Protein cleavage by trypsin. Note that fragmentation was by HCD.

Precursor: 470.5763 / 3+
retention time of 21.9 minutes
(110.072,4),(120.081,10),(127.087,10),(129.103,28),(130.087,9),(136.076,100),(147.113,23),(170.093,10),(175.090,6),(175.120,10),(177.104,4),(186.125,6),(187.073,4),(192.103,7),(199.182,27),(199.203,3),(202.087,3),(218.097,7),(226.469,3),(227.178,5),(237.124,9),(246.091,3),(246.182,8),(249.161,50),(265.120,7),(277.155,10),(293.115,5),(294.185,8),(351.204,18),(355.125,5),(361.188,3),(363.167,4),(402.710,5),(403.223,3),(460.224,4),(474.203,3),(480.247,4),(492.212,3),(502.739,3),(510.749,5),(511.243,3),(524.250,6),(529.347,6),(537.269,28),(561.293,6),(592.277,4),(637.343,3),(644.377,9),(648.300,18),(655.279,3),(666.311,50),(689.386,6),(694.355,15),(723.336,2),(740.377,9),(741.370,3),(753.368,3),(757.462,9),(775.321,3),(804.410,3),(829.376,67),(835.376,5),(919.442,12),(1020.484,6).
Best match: LIYTN(deam)DKGEEVK
Confidence in the match: 99%
PTMs: deamidation on N5
Molecular formula: C62H100N14O23
Calculated mass: 1408.7086 Da
Precursor error: -1.1 ppm
Measured neutral mass: 1408.707 Da
Residues whose order the peaks leave open: G8-E10
Fragment matches: y1-H2O+ = 129.103 | y1-NH3+ = 130.087 | immonium Y = 136.076 | y1+ = 147.113 | a2+ = 199.182 | b2+ = 227.178 | y2+ = 246.182 | y7++ = 402.710 | y8++ = 460.224 | y9++ = 510.749 | y5+ = 561.293 | y10++ = 592.277 | y6+ = 689.386 | y7+ = 804.410 | y8+ = 919.442 | y9+ = 1020.484